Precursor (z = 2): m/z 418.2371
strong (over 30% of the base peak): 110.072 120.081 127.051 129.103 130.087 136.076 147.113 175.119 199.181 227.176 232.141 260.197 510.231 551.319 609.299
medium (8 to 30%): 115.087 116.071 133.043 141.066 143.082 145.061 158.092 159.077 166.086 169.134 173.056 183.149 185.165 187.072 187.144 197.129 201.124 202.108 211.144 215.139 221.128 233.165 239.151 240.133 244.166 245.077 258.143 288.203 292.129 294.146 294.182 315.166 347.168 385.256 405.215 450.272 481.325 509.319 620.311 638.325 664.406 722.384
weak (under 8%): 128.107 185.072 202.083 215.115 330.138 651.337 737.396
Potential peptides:
#1 LIVYDGR | tentative
#2 IIVYDGR | tentative
The sequence fits with Ile and with Leu.
Precursor neutral mass: 834.460 Da
Identified fragments for the first candidate: 136.076 [imm Y] | 158.092 [y1-NH3] | 175.119 [y1] | 199.181 [a2] | 215.115 [y2-NH3] | 227.176 [b2] | 232.141 [y2] | 330.138 [y3-NH3] | 347.168 [y3] | 510.231 [y4] | 609.299 [y5] | 722.384 [y6]

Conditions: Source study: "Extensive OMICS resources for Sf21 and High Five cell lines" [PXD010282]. The study's record names Spodoptera frugiperda and Trichoplusia ni. Sample details: strain: Sf21; material: cells; extract: tryptic peptides, high pH reversed-phase prefractionated; method: MaxQuant Andromeda peak list, HCD FTMS. Cleavage enzyme: trypsin. Fragment m/z values are singly charged equivalents where a charge could be assigned, and as recorded otherwise.